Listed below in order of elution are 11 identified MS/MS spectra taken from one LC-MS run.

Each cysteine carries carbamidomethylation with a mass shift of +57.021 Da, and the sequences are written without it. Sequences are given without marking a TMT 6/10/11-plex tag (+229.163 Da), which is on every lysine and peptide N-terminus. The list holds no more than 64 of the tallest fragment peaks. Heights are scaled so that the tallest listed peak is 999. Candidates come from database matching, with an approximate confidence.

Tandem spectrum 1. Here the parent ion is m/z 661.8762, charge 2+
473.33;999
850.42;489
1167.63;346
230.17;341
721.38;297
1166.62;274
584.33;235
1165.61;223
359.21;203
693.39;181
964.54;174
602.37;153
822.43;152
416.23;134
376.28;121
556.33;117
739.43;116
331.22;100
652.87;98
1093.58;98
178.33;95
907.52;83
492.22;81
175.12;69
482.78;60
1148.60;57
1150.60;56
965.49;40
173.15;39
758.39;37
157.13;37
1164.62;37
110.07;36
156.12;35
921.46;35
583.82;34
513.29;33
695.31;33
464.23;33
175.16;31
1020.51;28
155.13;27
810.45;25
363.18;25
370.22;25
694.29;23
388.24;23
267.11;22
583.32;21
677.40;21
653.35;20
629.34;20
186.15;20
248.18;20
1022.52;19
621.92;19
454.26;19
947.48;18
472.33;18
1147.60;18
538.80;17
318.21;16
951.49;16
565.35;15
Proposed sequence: EGPAHEPK, confident
Molecular formula: C53[13C]8H97N13[15N]2O17; Calculated mass: 1321.7396 Da; Neutral mass: 1321.738 Da; Residues whose order the peaks leave open: none
Fragment ions: [(110.07, "H immonium"), (230.17, "whole tag"), (267.11, "int HE"), (331.22, "a1"), (359.21, "b1"), (363.18, "int GPAH"), (370.22, "y4^2"), (376.28, "y1"), (388.24, "a2"), (416.23, "b2"), (454.26, "y6^2"), (473.33, "y2"), (482.78, "y7^2"), (513.29, "b3"), (556.33, "a4"), (584.33, "b4"), (602.37, "y3"), (652.87, "precursor-H2O^2"), (693.39, "a5"), (721.38, "b5"), (739.43, "y4"), (822.43, "a6"), (850.42, "b6"), (907.52, "y6"), (947.48, "b7"), (964.54, "y7")]

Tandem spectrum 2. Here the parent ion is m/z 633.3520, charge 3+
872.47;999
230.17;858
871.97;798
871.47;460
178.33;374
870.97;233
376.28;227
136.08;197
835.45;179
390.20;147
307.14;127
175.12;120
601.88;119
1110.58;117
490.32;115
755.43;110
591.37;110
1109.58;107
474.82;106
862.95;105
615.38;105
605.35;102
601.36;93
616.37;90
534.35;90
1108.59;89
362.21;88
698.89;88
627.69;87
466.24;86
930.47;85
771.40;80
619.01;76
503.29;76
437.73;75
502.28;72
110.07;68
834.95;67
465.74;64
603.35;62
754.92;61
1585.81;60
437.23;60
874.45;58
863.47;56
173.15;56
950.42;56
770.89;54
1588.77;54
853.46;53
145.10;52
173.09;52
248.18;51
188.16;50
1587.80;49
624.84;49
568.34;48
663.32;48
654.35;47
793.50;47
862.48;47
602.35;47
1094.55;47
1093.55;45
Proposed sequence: CLCTGEKGTGK, fairly confident
Molecular formula: C71[13C]12H143N18[15N]3O24S2; Calculated mass: 1897.0370 Da; Neutral mass: 1897.034 Da; Residues whose order the peaks leave open: T4-E6, T9-G10
Fragment ions: [(230.17, "whole tag"), (362.21, "a1"), (376.28, "y1"), (390.20, "b1"), (474.82, "y5^2"), (503.29, "b2"), (534.35, "y3"), (591.37, "y4"), (654.35, "b7^2"), (663.32, "b3"), (754.92, "y10^2"), (755.43, "y10^2+i"), (950.42, "b6")]

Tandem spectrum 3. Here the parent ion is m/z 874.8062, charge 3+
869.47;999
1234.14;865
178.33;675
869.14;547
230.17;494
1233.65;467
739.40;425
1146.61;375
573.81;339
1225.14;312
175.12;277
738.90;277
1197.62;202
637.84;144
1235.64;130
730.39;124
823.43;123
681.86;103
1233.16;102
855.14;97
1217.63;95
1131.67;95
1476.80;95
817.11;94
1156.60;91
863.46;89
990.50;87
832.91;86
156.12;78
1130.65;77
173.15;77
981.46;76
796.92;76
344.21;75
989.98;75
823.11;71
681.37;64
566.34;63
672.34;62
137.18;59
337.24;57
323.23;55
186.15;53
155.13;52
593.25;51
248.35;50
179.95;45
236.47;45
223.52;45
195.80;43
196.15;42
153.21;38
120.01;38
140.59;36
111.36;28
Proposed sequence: NKSNEDQSMGNWQIKR, fairly confident
Molecular formula: C103[13C]12H187N30[15N]3O34S; Calculated mass: 2621.3953 Da; Neutral mass: 2621.397 Da; Residues whose order the peaks leave open: K2-D6, G10-Q13, I14-K15
Fragment ions: [(175.12, "y1"), (230.17, "whole tag"), (323.23, "y3^2"), (344.21, "b1"), (573.81, "b6^2"), (637.84, "b7^2"), (672.34, "b8-H2O^2"), (681.37, "b8^2"), (730.39, "y10-NH3^2"), (738.90, "y10^2"), (739.40, "y10^2+i"), (869.14, "precursor-NH3^3"), (869.47, "precursor-NH3^3+i"), (1130.65, "y7"), (1146.61, "b6"), (1476.80, "y10")]

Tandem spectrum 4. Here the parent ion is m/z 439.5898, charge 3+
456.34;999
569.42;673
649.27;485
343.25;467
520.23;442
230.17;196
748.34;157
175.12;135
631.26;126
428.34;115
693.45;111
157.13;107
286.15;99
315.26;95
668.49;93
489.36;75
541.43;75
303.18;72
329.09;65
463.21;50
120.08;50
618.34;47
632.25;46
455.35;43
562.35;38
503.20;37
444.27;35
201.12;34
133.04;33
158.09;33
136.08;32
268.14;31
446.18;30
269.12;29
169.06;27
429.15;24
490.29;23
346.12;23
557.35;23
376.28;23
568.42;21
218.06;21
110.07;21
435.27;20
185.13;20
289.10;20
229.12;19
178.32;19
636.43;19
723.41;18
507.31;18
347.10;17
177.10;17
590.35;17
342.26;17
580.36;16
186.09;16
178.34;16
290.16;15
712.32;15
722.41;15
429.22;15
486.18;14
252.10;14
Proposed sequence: LIIVEGCQR, confident
Molecular formula: C54[13C]4H102N15[15N]O16S; Calculated mass: 1315.7485 Da; Neutral mass: 1315.748 Da; Residues whose order the peaks leave open: none
Fragment ions: [(133.04, "C(cam) immonium"), (158.09, "y1-NH3"), (175.12, "y1"), (201.12, "int VE-CO"), (218.06, "int GC"), (229.12, "int VE"), (230.17, "whole tag"), (286.15, "y2-NH3"), (289.10, "int CQ"), (303.18, "y2"), (315.26, "a1"), (329.09, "int EGC-H2O"), (343.25, "b1"), (346.12, "int GCQ"), (347.10, "int EGC"), (428.34, "a2"), (446.18, "y3-NH3"), (456.34, "b2"), (463.21, "y3"), (503.20, "y4-NH3"), (520.23, "y4"), (541.43, "a3"), (569.42, "b3"), (631.26, "y5-H2O"), (649.27, "y5"), (668.49, "b4"), (748.34, "y6")]

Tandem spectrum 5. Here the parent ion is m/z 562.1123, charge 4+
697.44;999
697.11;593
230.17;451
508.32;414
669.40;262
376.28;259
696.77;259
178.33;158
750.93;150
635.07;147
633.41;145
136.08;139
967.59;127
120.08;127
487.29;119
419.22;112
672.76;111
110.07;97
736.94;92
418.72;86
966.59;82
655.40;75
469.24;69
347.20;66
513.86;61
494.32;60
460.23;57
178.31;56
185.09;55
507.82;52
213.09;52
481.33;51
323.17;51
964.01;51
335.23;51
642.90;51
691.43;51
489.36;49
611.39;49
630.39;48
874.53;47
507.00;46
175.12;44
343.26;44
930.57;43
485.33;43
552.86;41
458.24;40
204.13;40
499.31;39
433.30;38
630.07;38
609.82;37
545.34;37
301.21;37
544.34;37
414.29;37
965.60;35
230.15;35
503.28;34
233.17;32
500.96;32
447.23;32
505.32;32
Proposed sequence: LAALEKAEVKEK, fairly confident
Molecular formula: C91[13C]16H185N19[15N]4O27; Calculated mass: 2244.4228 Da; Neutral mass: 2244.420 Da; Residues whose order the peaks leave open: L4-E5, K6-E8, V9-K10
Fragment ions: [(230.17, "whole tag"), (343.26, "b1"), (376.28, "y1"), (414.29, "b2"), (481.33, "y4^2"), (485.33, "b3"), (505.32, "y2"), (507.00, "y7^3"), (611.39, "y10^3"), (635.07, "y11^3"), (642.90, "b8^2")]

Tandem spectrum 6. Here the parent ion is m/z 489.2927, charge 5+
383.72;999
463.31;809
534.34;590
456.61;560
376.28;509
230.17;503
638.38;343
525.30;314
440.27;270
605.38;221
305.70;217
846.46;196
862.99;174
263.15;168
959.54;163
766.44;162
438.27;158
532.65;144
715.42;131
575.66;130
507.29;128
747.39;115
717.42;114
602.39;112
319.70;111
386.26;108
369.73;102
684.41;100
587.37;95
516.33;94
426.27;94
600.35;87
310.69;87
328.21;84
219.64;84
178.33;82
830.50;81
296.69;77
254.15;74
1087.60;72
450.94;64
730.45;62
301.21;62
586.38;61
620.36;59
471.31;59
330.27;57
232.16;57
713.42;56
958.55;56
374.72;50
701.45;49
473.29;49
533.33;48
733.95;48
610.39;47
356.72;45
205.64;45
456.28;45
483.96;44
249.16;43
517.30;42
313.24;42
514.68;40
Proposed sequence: AHSIQIMKVEEIAASK, confident
Molecular formula: C100[13C]12H191N24[15N]3O30S; Calculated mass: 2441.4285 Da; Neutral mass: 2441.427 Da; Residues whose order the peaks leave open: M7-K8
Fragment ions: [(219.64, "b2^2"), (230.17, "whole tag"), (232.16, "y2^2"), (254.15, "b3-H2O^2"), (263.15, "b3^2"), (301.21, "b1"), (310.69, "b4-H2O^2"), (319.70, "b4^2"), (374.72, "b5-H2O^2"), (376.28, "y1"), (383.72, "b5^2"), (438.27, "b2"), (440.27, "b6^2"), (456.61, "b8^3"), (463.31, "y2"), (507.29, "b3-H2O"), (516.33, "y3-H2O"), (525.30, "b3"), (532.65, "b10^3"), (534.34, "y3"), (575.66, "b11^3"), (586.38, "int KVE"), (587.37, "y4-H2O"), (602.39, "int IMK"), (605.38, "y4"), (610.39, "a4"), (638.38, "b4"), (684.41, "b8^2"), (701.45, "int IMKV"), (715.42, "int KVEE"), (717.42, "int MKVE"), (730.45, "int QIMK"), (733.95, "b9^2"), (766.44, "b5"), (862.99, "b11^2"), (958.55, "y7-H2O")]

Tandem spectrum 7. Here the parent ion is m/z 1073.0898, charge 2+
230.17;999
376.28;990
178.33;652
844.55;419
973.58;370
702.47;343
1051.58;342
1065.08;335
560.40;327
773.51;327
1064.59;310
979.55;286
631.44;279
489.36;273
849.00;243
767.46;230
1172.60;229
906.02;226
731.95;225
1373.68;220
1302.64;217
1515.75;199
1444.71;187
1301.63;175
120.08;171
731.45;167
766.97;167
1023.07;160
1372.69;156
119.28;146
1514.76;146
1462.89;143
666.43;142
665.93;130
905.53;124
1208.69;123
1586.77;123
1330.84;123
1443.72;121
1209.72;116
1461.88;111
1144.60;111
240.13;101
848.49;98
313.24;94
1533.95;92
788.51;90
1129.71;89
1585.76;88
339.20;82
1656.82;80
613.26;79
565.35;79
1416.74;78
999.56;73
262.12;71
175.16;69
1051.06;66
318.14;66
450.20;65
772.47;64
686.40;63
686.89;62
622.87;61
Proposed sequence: REM(+15.99)EAQQAALDPALK, fairly confident
Molecular formula: C86[13C]8H159N23[15N]2O29S; Calculated mass: 2144.1665 Da; Neutral mass: 2144.165 Da; Residues whose order the peaks leave open: R1-L10, D11-P12
Fragment ions: [(230.17, "whole tag"), (376.28, "y1"), (489.36, "y2"), (560.40, "y3"), (772.47, "y5"), (1064.59, "precursor-NH3^2"), (1585.76, "b12"), (1586.77, "b12+i"), (1656.82, "b13")]

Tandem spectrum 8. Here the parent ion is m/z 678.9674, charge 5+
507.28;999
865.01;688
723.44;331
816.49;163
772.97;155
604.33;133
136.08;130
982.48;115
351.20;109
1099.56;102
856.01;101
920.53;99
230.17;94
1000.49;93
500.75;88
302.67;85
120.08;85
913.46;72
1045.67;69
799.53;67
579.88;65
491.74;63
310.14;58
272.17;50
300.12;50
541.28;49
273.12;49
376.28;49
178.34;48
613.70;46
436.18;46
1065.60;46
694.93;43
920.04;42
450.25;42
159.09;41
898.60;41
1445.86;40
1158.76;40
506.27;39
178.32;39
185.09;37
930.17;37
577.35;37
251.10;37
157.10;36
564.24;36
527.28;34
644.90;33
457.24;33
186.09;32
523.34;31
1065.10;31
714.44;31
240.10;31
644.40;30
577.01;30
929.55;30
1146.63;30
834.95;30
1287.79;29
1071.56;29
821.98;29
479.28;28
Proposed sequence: YGGPPPDSVYSGQQPSVGTEIFVGKIPR, confident
Molecular formula: C149[13C]8H242N36[15N]2O45; Calculated mass: 3389.8025 Da; Neutral mass: 3389.801 Da; Residues whose order the peaks leave open: Y1-G2, P5-D7, S11-Q14, G24-I26, P27-R28
Fragment ions: [(120.08, "F immonium"), (136.08, "Y immonium"), (157.10, "int VG"), (185.09, "int PS"), (186.09, "int GQ"), (230.17, "whole tag"), (251.10, "int YS"), (272.17, "y2"), (273.12, "int SGQ"), (300.12, "int PDS"), (310.14, "int PPD"), (436.18, "int YSGQ"), (450.25, "b2"), (479.28, "a3"), (507.28, "b3"), (523.34, "y7^2"), (577.01, "y14^3"), (577.35, "y14^3+i"), (579.88, "y8^2"), (604.33, "b4"), (644.40, "y9^2"), (644.90, "y9^2+i"), (694.93, "y10^2"), (714.44, "y11-H2O^2"), (723.44, "y11^2"), (772.97, "y12^2"), (799.53, "y5"), (816.49, "y13^2"), (856.01, "y14-H2O^2"), (865.01, "y14^2"), (898.60, "y6"), (913.46, "b7"), (920.04, "y15-H2O^2"), (920.53, "y15-NH3^2"), (982.48, "b8-H2O"), (1000.49, "b8"), (1045.67, "y7"), (1065.10, "y18^2"), (1065.60, "y18^2+i"), (1099.56, "b9"), (1146.63, "y19^2"), (1158.76, "y8"), (1287.79, "y9"), (1445.86, "y11")]

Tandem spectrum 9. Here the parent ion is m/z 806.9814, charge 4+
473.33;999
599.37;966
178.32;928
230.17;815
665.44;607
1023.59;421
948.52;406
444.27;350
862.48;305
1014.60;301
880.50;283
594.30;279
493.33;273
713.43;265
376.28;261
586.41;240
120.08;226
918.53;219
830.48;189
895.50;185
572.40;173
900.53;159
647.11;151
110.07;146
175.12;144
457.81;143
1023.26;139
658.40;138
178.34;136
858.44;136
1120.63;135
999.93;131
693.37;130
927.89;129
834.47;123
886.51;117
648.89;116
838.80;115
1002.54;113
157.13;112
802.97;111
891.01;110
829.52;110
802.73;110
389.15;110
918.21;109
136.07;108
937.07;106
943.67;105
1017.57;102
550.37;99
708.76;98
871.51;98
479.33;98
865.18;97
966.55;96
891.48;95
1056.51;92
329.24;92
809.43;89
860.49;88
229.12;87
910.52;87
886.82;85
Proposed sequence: VDIKAPDVEGQGLDWSLKIPK, confident
Molecular formula: C137[13C]16H250N30[15N]4O40; Calculated mass: 3223.8992 Da; Neutral mass: 3223.896 Da; Residues whose order the peaks leave open: I3-K4, P6-D7, G10-G12, S16-L17
Fragment ions: [(229.12, "int DI"), (230.17, "whole tag"), (329.24, "b1"), (376.28, "y1"), (444.27, "b2"), (457.81, "b4^2"), (473.33, "y2"), (493.33, "b5^2"), (572.40, "y6^2"), (586.41, "y3"), (599.37, "b7^2"), (648.89, "b8^2"), (665.44, "y7^2"), (713.43, "b9^2"), (802.73, "precursor-NH3^4"), (834.47, "b12^2"), (880.50, "b18^3"), (891.01, "b13^2"), (900.53, "y12^2"), (918.21, "b19^3"), (927.89, "y19^3"), (943.67, "y4"), (948.52, "b14^2"), (1014.60, "y14^2"), (1120.63, "y16^2")]

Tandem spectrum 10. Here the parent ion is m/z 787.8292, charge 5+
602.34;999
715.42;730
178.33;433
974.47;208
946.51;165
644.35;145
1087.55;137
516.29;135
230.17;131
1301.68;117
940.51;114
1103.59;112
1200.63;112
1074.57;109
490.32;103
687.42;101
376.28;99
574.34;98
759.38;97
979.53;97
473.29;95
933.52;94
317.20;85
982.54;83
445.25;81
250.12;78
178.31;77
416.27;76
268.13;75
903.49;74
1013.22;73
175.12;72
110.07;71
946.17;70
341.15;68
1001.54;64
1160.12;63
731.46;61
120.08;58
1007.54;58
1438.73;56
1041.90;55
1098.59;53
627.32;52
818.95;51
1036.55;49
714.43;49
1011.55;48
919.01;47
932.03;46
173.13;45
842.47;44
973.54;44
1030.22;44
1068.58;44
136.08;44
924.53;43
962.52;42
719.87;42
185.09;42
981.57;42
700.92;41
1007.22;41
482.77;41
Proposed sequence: SVGELPSTVESLQKVQEQVHTLLSQDQAQAAR, confident
Molecular formula: C163[13C]8H286N46[15N]2O57; Calculated mass: 3934.1166 Da; Neutral mass: 3934.110 Da; Residues whose order the peaks leave open: S1-V2, S7-V9, E10-V19, S24-Q25, Q29-A31
Fragment ions: [(110.07, "H immonium"), (175.12, "y1"), (185.09, "int PS"), (230.17, "whole tag"), (416.27, "b2"), (445.25, "y4"), (473.29, "b3"), (516.29, "y5"), (574.34, "a4"), (602.34, "b4"), (627.32, "y6-NH3"), (644.35, "y6"), (687.42, "a5"), (715.42, "b5"), (719.87, "y13^2"), (759.38, "y7"), (946.17, "y23^3"), (946.51, "y23^3+i"), (974.47, "y9"), (982.54, "b8-H2O"), (1041.90, "y26^3"), (1087.55, "y10"), (1200.63, "y11"), (1301.68, "y12"), (1438.73, "y13")]

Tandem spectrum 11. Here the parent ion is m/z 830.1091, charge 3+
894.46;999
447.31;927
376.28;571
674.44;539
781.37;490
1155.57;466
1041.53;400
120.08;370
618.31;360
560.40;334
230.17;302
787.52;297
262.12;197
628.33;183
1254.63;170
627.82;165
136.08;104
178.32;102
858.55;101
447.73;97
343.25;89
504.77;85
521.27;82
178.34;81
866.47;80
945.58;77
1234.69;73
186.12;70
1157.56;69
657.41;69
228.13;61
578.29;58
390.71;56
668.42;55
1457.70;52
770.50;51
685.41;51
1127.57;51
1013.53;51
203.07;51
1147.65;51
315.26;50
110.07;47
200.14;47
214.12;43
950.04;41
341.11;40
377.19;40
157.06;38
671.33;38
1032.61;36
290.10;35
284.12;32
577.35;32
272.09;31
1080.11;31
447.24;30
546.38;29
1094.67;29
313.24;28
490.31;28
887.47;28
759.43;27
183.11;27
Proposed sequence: ICDYLFNVSDSSALNLAK, confident
Molecular formula: C105[13C]8H180N24[15N]2O34S; Calculated mass: 2487.3085 Da; Neutral mass: 2487.305 Da; Residues whose order the peaks leave open: C2-D3, D10-S11
Fragment ions: [(120.08, "F immonium"), (136.08, "Y immonium"), (186.12, "int NV-CO"), (200.14, "int LN-CO"), (203.07, "int SD"), (214.12, "int NV"), (228.13, "int LN"), (230.17, "whole tag"), (262.12, "int FN"), (272.09, "int SDS-H2O"), (290.10, "int SDS"), (315.26, "a1"), (343.25, "b1"), (376.28, "y1"), (447.31, "y2"), (560.40, "y3"), (618.31, "b3"), (657.41, "y4-NH3"), (674.44, "y4"), (770.50, "y5-NH3"), (781.37, "b4"), (787.52, "y5"), (858.55, "y6"), (866.47, "a5"), (894.46, "b5"), (945.58, "y7"), (1013.53, "a6"), (1041.53, "b6"), (1127.57, "a7"), (1147.65, "y9"), (1155.57, "b7"), (1234.69, "y10"), (1254.63, "b8")]

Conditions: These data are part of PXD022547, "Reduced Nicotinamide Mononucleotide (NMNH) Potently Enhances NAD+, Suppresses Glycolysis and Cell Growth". Sample source (organism): Homo sapiens. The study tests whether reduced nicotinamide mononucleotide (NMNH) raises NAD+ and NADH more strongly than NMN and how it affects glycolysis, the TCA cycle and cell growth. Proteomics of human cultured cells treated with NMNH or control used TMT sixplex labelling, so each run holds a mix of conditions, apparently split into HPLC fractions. Sample details: material: cultured cells. Digestion: trypsin. Acquisition details: instrument Orbitrap Fusion Lumos, fragmentation HCD.